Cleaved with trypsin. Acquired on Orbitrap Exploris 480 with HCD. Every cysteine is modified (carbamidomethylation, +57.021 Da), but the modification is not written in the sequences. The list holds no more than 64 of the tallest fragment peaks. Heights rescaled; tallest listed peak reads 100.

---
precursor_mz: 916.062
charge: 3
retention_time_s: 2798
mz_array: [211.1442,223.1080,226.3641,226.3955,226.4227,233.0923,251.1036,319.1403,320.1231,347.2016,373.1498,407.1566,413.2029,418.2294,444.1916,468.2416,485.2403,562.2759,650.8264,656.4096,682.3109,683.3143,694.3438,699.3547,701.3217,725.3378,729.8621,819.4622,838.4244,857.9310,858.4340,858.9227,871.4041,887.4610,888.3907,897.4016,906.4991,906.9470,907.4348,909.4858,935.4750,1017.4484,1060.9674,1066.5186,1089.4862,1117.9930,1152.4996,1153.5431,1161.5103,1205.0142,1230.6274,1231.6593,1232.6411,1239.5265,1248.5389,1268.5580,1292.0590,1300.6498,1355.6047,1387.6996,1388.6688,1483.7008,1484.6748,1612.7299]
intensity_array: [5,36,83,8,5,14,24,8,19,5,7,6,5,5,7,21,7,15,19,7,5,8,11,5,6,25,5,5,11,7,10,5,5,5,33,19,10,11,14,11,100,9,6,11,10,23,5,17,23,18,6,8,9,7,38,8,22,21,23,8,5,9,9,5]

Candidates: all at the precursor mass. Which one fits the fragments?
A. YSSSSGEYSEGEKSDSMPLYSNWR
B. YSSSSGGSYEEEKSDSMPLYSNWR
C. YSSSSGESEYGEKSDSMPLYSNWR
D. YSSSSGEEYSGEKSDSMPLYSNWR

B. Matched b and y ions: 18 for A, 21 for B, 18 for C and 18 for D.

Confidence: 0.99
Annotated peaks: {"int. PL": 211.1442, "a2": 223.1080, "b2-H2O": 233.0923, "b2": 251.1036, "b3-H2O": 320.1231, "b4-H2O": 407.1566, "y7++": 468.2416, "y4": 562.2759, "y5": 725.3378, "y6": 838.4244, "y14++": 871.4041, "y7": 935.4750, "y16++": 1017.4484, "y17++": 1060.9674, "y8": 1066.5186, "y18++": 1089.4862, "y19++": 1117.9930, "y20-H2O++": 1152.4996, "y9": 1153.5431, "y20++": 1161.5103, "y21++": 1205.0142, "y22-H2O++": 1239.5265, "y22++": 1248.5389, "y10": 1268.5580, "y23++": 1292.0590, "y11": 1355.6047, "y12": 1483.7008, "y13": 1612.7299}